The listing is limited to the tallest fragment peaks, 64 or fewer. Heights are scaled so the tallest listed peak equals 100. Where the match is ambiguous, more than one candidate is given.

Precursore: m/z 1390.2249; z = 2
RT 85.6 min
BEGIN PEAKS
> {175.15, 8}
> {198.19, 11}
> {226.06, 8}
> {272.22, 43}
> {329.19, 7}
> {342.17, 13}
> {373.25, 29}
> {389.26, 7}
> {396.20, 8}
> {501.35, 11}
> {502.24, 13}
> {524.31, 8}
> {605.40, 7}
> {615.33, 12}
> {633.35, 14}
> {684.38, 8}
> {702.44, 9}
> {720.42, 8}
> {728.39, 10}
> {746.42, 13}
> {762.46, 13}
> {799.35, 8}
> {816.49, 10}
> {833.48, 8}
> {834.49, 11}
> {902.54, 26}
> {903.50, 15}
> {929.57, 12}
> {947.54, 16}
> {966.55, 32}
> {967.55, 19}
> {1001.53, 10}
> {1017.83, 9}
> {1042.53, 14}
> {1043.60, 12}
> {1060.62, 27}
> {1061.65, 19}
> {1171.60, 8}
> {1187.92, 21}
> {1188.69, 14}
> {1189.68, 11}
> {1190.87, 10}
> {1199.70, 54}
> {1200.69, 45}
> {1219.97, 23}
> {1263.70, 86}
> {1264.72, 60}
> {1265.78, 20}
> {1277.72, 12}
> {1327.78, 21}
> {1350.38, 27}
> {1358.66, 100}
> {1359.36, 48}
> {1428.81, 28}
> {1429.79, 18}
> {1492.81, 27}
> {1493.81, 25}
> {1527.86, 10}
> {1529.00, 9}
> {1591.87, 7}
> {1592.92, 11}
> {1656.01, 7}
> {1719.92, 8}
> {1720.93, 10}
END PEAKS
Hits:
1) LLDFGSLSNLQVTQPTVGM[Oxidation]NFKTPR: 0.99
Mods: oxidation on M19
Calculated monoisotopic mass: 2778.4375 Da
Explained intensity: 50%
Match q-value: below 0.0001
Marked peaks: y(1) at 175.15; y(2) at 272.22; y(3) at 373.25; y(4) at 501.35; y(6) at 762.46; y(8) at 966.55; y(11) at 1263.70; y(13) at 1492.81; y(14) at 1591.87; y(15) at 1719.92; y(18)++ at 1017.83; y(22)++ at 1219.97; b(3) at 342.17; b(6) at 633.35; b(7) at 746.42; b(8) at 833.48; b(9) at 947.54; b(10) at 1060.62; b(11) at 1188.69; b(6)-H2O at 615.33; b(7)-H2O at 728.39; b(8)-NH3 at 816.49; b(9)-H2O at 929.57; b(10)-H2O at 1042.53; b(11)-NH3 at 1171.60; a(6) at 605.40; y(8) isotope at 967.55; b(10) isotope at 1061.65; b(11) isotope at 1189.68; y(11) isotope at 1264.72; y(13) isotope at 1493.81; y(15) isotope at 1720.93

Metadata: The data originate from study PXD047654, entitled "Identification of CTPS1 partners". Sampled organism(s): Homo sapiens. Conditions of this sample: strain: HEK293T; material: cells; extract: GFP-Trap immunoprecipitate, on-bead tryptic digest. Digestion was done with trypsin. Instrument: Orbitrap Fusion (fragmentation by HCD). Fragments were measured at unit resolution, so match them within 0.5 m/z.